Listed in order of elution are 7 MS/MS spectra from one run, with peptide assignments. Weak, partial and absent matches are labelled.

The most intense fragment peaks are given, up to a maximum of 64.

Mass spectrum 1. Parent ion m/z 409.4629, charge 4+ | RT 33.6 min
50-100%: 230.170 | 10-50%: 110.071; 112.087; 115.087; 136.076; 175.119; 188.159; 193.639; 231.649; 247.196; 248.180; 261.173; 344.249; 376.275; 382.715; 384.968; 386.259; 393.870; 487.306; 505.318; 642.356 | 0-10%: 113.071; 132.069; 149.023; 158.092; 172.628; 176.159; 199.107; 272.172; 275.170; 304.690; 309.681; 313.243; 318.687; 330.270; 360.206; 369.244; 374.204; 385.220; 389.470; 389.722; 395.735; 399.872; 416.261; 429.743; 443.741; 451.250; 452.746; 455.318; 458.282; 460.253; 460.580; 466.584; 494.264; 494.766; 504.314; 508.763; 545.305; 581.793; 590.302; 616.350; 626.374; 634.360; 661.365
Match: [TMT6plex]-RYS[Phospho]EREEK[TMT6plex] - almost certain
Error: -0.4 ppm; Observed mass: 1633.822 Da
Fragment assignments: 376.275 y1; 505.318 y2; 634.360 y3; 395.735 y4++; 460.253 y5++; 193.639 b1++; 275.170 b2++; 487.306 y2-H2O; 616.350 y3-H2O; 451.250 y5-H2O++; 494.766 y6-H3PO4++; 309.681 b3-H3PO4++; 374.204 b4-H3PO4++; 384.968 precursor-H3PO4++++; 112.087 imm. R-NH3; 136.076 imm. Y; 230.170 intact tag; 385.220 precursor-H3PO4++++ M+1

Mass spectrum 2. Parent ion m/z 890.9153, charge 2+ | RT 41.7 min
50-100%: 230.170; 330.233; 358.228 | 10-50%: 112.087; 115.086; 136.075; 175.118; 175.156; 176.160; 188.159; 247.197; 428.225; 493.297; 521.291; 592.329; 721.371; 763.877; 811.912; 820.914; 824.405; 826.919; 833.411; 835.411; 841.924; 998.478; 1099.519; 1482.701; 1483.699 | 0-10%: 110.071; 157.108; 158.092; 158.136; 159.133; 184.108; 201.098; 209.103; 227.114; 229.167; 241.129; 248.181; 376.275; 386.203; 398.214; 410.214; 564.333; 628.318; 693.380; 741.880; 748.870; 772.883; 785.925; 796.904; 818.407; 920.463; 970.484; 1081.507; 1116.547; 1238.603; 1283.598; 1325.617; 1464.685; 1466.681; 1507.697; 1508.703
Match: [TMT6plex]-QYAENYTRPSS[Phospho]R - more likely than not; or [TMT6plex]-QYAENYTRPS[Phospho]SR - less likely
Observed mass: 1779.816 Da
Fragment assignments (best match): 175.118 y1; 358.228 b1; 521.291 b2; 592.329 b3; 721.371 b4; 835.411 b5; 998.478 b6; 1099.519 b7; 628.318 b8++; 157.108 y1-H2O; 158.092 y1-NH3; 428.225 y4-H3PO4; 1325.617 y11-H3PO4; 1081.507 b7-H2O; 1238.603 b8-NH3; 330.233 a1; 493.297 a2; 564.333 a3; 693.380 a4; 970.484 a6; 841.924 precursor-H3PO4++; 112.087 imm. R-NH3; 136.075 imm. Y; 230.170 intact tag

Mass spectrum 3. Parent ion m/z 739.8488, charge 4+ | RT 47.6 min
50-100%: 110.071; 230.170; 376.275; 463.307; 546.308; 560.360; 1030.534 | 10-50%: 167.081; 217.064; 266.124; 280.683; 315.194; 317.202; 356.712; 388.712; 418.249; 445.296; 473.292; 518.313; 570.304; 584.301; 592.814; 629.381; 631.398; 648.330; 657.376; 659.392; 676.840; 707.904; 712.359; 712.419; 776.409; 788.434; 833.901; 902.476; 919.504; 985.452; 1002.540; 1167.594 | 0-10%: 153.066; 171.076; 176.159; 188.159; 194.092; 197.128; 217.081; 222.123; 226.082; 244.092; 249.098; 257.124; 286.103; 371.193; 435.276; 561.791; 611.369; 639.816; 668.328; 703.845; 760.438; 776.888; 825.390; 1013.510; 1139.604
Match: [TMT6plex]-STQIENQHQGAQDTSDLM[Oxidation]S[Phospho]PSK[TMT6plex] - almost certain
Error: -0.9 ppm; Observed mass: 2955.366 Da
Fragment assignments: 376.275 y1; 463.307 y2; 560.360 y3; 280.683 y3++; 317.202 b1; 418.249 b2; 546.308 b3; 659.392 b4; 788.434 b5; 902.476 b6; 1030.534 b7; 1167.594 b8; 584.301 b8++; 648.330 b9++; 676.840 b10++; 712.359 b11++; 833.901 b13++; 985.452 b16++; 445.296 y2-H2O; 629.381 y4-H3PO4; 315.194 y4-H3PO4++; 776.409 y5-H3PO4; 388.712 y5-H3PO4++; 1013.510 b7-NH3; 639.816 b9-NH3++; 668.328 b10-NH3++; 703.845 b11-NH3++; 825.390 b13-NH3++; 518.313 a3; 631.398 a4; 760.438 a5; 1002.540 a7; 1139.604 a8; 217.081 DT internal; 226.082 EN-H2O internal; 244.092 EN internal; 257.124 QGA internal; 266.124 QH internal; 371.193 QIE internal; 110.071 imm. H; 230.170 intact tag

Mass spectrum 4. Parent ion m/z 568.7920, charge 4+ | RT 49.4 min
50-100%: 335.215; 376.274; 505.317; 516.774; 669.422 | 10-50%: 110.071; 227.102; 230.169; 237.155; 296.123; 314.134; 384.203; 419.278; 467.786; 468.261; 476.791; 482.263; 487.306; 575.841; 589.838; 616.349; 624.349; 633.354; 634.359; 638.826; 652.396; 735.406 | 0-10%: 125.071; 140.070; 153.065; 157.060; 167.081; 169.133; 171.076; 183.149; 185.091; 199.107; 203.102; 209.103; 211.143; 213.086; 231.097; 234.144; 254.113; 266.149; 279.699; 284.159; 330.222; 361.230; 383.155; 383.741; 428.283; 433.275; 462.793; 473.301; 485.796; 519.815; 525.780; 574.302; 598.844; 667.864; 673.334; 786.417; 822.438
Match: [TMT6plex]-SRLT[Phospho]PVSPESSSTEEK[TMT6plex] - almost certain
Error: -0.5 ppm; Observed mass: 2271.139 Da
Fragment assignments: 376.274 y1; 505.317 y2; 634.359 y3; 735.406 y4; 822.438 y5; 473.301 b2; 237.155 b2++; 384.203 b4++; 482.263 b6++; 525.780 b7++; 574.302 b8++; 638.826 b9++; 487.306 y2-H2O; 616.349 y3-H2O; 669.422 b4-H3PO4; 335.215 b4-H3PO4++; 383.741 b5-H3PO4++; 433.275 b6-H3PO4++; 476.791 b7-H3PO4++; 516.774 b7-H2O++; 589.838 b9-H3PO4++; 633.354 b10-H3PO4++; 673.334 b10-H2O++; 167.081 SP-H2O internal; 185.091 SP internal; 199.107 PE-CO internal; 203.102 TE-CO internal; 213.086 TE-H2O internal; 227.102 PE internal; 231.097 TE internal; 266.149 PVS-H2O internal; 284.159 PVS internal; 296.123 SPE-H2O internal; 314.134 SPE internal; 230.169 intact tag

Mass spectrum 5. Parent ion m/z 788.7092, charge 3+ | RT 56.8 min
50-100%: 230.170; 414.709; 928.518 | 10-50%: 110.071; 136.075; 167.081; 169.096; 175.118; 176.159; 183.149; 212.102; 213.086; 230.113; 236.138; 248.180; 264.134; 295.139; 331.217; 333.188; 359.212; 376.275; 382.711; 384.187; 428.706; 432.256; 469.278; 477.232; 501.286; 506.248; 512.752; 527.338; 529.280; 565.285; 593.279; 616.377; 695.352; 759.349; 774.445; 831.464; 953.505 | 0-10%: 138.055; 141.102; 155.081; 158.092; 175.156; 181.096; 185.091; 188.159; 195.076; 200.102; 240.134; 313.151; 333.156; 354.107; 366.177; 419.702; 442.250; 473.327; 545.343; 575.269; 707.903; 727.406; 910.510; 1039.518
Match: [TMT6plex]-EM[Oxidation]SPS[Phospho]PPAAQDPGGTALVSAR - almost certain
Error: +1.1 ppm; Observed mass: 2363.106 Da
Fragment assignments: 175.118 y1; 333.188 y3; 432.256 y4; 545.343 y5; 616.377 y6; 774.445 y8; 831.464 y9; 928.518 y10; 359.212 b1; 506.248 b2; 593.279 b3; 158.092 y1-NH3; 910.510 y10-H2O; 442.250 b2-CH4SO; 529.280 b3-CH4SO; 575.269 b3-H2O; 759.349 b5-H3PO4; 331.217 a1; 565.285 a3; 212.102 PGG internal; 230.113 GTA internal; 240.134 PAA internal; 313.151 PGGT internal; 384.187 PGGTA internal; 230.170 intact tag

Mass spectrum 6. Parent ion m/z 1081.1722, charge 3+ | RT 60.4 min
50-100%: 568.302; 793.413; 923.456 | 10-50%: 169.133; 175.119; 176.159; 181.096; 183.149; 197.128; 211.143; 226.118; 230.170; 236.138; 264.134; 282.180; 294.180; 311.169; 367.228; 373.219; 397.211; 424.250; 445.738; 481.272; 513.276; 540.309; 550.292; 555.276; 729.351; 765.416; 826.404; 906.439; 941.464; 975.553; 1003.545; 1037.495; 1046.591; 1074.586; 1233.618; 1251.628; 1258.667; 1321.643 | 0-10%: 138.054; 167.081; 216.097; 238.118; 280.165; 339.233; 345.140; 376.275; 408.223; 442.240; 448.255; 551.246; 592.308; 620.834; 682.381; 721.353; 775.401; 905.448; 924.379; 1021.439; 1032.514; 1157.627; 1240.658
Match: [TMT6plex]-HGGSPQPLATT[Phospho]PLSQEPVNPPSEAS[Phospho]PTR - more likely than not; or [TMT6plex]-HGGSPQPLATTPLS[Phospho]QEPVNPPSEAS[Phospho]PTR - less likely; or [TMT6plex]-HGGSPQPLAT[Phospho]TPLSQEPVNPPSEAS[Phospho]PTR - less likely
Observed mass: 3240.495 Da
Fragment assignments (best match): 175.119 y1; 373.219 y3; 924.379 y8; 1021.439 y9; 367.228 b1; 424.250 b2; 481.272 b3; 568.302 b4; 793.413 b6; 397.211 b6++; 445.738 b7++; 1003.545 b8; 1074.586 b9; 442.240 y4-H3PO4; 513.276 y5-H3PO4; 729.351 y7-H3PO4; 826.404 y8-H3PO4; 923.456 y9-H3PO4; 1037.495 y10-H3PO4; 1233.618 y12-H3PO4; 550.292 b4-H2O; 775.401 b6-H2O; 1157.627 b10-H2O; 1258.667 b11-H3PO4; 339.233 a1; 540.309 a4; 765.416 a6; 975.553 a8; 1046.591 a9; 169.133 PV-CO internal; 183.149 PL-CO internal; 197.128 PV internal; 211.143 PL internal; 216.097 SQ internal; 226.118 PQ internal; 282.180 PLA internal; 311.169 PVN internal; 345.140 SQE internal; 408.223 PVNP internal; 555.276 PLSQE internal; 592.308 PVNPPS internal; 230.170 intact tag

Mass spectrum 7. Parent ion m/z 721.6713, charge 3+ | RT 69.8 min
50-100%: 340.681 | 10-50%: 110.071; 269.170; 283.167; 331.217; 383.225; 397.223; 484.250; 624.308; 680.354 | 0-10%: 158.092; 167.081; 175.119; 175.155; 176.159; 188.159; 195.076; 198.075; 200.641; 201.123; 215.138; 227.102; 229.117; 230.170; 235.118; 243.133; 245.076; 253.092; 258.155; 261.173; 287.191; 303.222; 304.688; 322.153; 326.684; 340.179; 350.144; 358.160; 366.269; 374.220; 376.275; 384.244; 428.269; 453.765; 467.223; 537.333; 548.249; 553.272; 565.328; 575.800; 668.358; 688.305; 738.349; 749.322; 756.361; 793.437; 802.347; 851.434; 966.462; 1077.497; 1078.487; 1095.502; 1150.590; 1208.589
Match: [TMT6plex]-TPHDILEDINAS[Phospho]PEM[Oxidation]R - almost certain
Error: +0.1 ppm; Observed mass: 2161.992 Da
Fragment assignments: 175.119 y1; 322.153 y2; 548.249 y4; 331.217 b1; 428.269 b2; 565.328 b3; 283.167 b3++; 680.354 b4; 340.681 b4++; 793.437 b5; 397.223 b5++; 453.765 b6++; 1150.590 b8; 575.800 b8++; 158.092 y1-NH3; 258.155 y2-CH4SO; 484.250 y4-CH4SO; 688.305 y6-H3PO4; 802.347 y7-H3PO4; 303.222 a1; 537.333 a3; 201.123 DI-CO internal; 215.138 LE-CO internal; 227.102 PE internal; 229.117 DI internal; 235.118 PH internal; 243.133 LE internal; 245.076 ED internal; 253.092 HD internal; 350.144 PHD internal; 358.160 LED internal; 110.071 imm. H; 230.170 intact tag

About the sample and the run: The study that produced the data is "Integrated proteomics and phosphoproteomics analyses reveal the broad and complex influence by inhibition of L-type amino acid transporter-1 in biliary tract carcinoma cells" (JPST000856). Taxon: Homo sapiens. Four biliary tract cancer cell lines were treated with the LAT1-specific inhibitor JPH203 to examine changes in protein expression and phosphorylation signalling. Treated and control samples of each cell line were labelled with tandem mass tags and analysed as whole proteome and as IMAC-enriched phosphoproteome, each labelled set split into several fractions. Conditions of this sample: strain: KKU-100; material: biliary tract cancer cells; extract: IMAC phosphopeptide enrichment. Proteolysis: trypsin. The spectra were recorded on Q Exactive.